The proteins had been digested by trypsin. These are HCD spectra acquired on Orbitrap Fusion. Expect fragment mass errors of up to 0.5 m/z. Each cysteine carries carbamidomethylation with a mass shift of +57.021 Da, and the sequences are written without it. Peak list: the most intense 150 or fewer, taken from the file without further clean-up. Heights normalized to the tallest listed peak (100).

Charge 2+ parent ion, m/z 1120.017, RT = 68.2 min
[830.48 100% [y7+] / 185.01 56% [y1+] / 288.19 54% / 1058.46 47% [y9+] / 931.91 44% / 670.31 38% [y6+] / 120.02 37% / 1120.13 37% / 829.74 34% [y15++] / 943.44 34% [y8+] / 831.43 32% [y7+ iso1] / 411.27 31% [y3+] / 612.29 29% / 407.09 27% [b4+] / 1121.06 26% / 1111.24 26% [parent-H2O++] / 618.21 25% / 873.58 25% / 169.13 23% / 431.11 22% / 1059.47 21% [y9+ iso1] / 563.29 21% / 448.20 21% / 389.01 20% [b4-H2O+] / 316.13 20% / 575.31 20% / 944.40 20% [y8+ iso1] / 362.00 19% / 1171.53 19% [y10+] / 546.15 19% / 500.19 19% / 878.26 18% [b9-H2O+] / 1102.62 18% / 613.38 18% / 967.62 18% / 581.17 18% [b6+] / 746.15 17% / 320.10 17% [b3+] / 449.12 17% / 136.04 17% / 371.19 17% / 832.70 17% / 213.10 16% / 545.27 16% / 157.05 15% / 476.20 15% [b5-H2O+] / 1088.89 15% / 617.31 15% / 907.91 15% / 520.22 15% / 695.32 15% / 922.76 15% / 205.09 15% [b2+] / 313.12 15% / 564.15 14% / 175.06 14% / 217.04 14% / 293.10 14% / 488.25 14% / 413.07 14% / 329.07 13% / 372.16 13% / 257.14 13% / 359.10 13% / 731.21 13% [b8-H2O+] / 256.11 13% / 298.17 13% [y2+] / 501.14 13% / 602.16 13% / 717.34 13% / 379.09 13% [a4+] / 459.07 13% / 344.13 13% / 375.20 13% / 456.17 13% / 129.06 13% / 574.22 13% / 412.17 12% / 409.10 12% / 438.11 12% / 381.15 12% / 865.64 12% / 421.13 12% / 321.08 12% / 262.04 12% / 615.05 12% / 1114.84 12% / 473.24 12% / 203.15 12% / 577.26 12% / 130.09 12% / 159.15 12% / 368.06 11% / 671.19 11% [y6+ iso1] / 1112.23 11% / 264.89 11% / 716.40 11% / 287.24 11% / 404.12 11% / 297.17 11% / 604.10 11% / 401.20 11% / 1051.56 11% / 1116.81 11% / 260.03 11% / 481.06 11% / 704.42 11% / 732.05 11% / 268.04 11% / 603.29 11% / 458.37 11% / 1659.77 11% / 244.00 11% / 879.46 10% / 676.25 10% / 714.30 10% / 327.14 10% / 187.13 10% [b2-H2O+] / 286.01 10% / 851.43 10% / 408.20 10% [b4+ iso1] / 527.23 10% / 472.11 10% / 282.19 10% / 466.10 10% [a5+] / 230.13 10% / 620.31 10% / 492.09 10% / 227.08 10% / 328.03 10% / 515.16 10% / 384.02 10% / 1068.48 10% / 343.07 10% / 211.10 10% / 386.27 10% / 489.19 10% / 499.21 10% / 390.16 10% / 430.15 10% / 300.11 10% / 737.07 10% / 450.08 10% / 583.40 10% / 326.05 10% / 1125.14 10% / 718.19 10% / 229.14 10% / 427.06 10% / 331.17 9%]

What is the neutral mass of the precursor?
(m/z − 1.00728) × 2 = 2238.019 Da.

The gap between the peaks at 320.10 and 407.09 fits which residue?
They sit 86.99 apart, and that matches serine (S) (residue mass 87.03).

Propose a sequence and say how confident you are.
FGDSSSPAFGDLDLCGSDLIR(+10.01)
Est. probability: 0.99

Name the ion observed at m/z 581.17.
The ion at m/z 581.17 is b6+, corresponding to the first 6 residues (FGDSSS), charge 1+.

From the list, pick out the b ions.
b2, b3, b4 and b6.